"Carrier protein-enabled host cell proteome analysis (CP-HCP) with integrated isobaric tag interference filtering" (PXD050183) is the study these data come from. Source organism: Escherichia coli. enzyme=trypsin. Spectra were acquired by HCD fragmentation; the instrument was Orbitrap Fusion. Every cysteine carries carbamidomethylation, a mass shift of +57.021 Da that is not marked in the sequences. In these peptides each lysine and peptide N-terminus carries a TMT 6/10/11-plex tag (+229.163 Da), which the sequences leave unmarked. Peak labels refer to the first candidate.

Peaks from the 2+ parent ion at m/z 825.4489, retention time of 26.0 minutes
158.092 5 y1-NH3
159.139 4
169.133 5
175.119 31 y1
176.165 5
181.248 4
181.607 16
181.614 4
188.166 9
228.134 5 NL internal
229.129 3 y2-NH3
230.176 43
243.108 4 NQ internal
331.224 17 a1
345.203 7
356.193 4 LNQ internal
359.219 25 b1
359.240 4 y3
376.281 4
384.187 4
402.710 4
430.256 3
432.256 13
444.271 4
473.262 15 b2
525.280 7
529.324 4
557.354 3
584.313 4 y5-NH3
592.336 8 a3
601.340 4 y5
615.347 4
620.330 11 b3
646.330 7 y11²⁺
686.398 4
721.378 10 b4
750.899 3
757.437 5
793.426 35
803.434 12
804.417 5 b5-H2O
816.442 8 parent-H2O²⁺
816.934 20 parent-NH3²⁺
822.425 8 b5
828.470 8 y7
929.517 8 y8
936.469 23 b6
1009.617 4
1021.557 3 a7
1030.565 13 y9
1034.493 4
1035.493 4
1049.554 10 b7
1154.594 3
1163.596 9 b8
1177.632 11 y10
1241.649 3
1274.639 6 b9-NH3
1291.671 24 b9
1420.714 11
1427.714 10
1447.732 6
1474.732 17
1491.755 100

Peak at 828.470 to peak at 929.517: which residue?
Difference 101.047, in line with threonine (T) (residue mass 101.048).

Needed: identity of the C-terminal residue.
R = arginine.

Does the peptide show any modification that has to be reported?
No, nothing to report.

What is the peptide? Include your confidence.
ENFTTNLNQLAR
Confidence in the match: 0.99

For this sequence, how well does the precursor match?
Using the theoretical m/z of 825.4441, one obtains an error of +5.9 ppm.